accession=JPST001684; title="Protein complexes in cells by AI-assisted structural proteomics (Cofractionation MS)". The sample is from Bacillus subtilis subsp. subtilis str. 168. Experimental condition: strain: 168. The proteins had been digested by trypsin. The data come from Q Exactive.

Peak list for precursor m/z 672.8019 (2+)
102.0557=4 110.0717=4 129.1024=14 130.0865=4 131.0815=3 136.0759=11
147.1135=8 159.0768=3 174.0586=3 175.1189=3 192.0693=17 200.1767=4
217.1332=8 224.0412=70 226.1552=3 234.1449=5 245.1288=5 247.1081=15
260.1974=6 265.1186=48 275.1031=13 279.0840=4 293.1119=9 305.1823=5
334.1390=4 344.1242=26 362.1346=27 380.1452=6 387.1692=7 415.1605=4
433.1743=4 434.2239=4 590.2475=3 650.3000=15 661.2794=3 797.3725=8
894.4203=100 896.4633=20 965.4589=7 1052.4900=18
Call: EYSAPFSEEASK
Reliability: near certain, 99%
Elemental formula: C59H85N13O23 | Intensity explained: 64% | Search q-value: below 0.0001 | Protein: Glutamate synthase [NADPH] small chain (gltB, O34399) | Protein positions: 29-40 | Organism: Bacillus subtilis | Observed mass: 1343.589 Da
Peak identities: a1 at 102.0557; y1-H2O at 129.1024; y1-NH3 at 130.0865; internal SA-CO at 131.0815; Imm-Y at 136.0759; y1 at 147.1135; internal SA at 159.0768; internal PF-CO at 217.1332; y2 at 234.1449; internal PF at 245.1288; a2 at 265.1186; b2-H2O at 275.1031; b2 at 293.1119; y3 at 305.1823; b3-H2O at 362.1346; b3 at 380.1452; b4-H2O at 433.1743; y4 at 434.2239; internal PFSEE at 590.2475; y6 at 650.3000; internal PFSEEA at 661.2794; y7 at 797.3725; y8 at 894.4203; y9 at 965.4589; y10 at 1052.4900